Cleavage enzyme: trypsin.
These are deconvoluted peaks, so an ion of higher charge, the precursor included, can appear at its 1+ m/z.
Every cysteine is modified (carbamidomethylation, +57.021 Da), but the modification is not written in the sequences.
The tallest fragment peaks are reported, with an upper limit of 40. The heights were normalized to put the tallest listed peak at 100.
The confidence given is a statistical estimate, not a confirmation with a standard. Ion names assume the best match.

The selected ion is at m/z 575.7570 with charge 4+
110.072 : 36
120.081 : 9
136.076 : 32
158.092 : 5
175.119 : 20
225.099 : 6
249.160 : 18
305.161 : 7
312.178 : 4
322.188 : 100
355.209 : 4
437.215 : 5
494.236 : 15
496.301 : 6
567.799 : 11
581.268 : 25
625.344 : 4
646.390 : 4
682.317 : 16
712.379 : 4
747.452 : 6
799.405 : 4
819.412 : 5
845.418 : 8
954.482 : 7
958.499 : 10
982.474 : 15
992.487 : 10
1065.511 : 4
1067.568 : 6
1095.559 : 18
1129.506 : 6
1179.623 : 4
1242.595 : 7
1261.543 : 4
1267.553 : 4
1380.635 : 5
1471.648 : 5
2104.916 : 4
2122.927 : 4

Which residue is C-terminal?
R, that is, arginine.

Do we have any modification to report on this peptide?
Yes, it carries oxidation on M10.

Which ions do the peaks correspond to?
  175.12 y1 +R
  322.19 y2 +F
  437.22 y3 +D
  494.24 y4 +G
  581.27 y5 +S
  682.32 y6 +T
  958.50 b8
  1095.56 b9 +H
  1242.60 b10 +M[Oxidation]
  158.09 y1-NH3
  305.16 y2-NH3
  2122.93 y18-CH4SO
  1471.65 b12-H2O
  249.16 a2
  1067.57 a9
  110.07 imm(H)
  120.08 imm(F)
  136.08 imm(Y)

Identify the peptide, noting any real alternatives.
* LYDRPLAEHM[Oxidation]CSETSGDFR 99%

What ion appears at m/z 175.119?
m/z 175.119 is assigned as y1, that is, the last residue (R), charge 1+.